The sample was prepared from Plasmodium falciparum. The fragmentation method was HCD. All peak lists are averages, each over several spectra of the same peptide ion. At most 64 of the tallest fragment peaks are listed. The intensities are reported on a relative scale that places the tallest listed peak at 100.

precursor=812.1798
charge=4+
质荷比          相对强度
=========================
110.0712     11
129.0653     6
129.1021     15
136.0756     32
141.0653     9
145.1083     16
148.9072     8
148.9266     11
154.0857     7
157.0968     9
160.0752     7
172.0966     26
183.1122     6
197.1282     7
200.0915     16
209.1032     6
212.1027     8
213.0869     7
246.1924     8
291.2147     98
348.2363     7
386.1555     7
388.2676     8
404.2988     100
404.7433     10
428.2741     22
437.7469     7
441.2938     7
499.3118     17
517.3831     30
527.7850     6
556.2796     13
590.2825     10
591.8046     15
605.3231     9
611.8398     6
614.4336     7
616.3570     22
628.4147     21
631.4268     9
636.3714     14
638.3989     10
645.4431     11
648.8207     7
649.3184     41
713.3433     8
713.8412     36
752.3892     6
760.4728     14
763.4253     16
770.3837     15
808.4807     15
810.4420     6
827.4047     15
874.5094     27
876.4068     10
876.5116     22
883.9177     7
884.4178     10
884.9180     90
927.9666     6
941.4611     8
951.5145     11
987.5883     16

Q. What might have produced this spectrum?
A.
- [+144.1021]-YIK[+144.1021]DMNEDELNDIYTLLNDQIIK[+144.1021] (confidence 0.99)

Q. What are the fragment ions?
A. 404.2988 (y2) | 291.2147 (y1) | 884.9180 (b12++) | 649.3184 (b8++) | 713.8412 (b9++) | 136.0756 (imm Y) | 517.3831 (y3) | 874.5094 (y6) | 628.4147 (y4-NH3) | 987.5883 (y7) | 145.1083 (tag ion) | 827.4047 (b11++) | 591.8046 (b7++) | 808.4807 (b4) | 770.3837 (b10++) | 760.4728 (y5) | 645.4431 (y4) | 876.4068 (b12-NH3++) | 404.7433 (b4++) | 941.4611 (b13++)

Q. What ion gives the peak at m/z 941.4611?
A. m/z: 941.4611 | Ion: b13++ | Description: the first 13 residues (YIKDMNEDELNDI), charge 2+

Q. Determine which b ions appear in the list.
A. b4, b7, b8, b9, b10, b11, b12 and b13.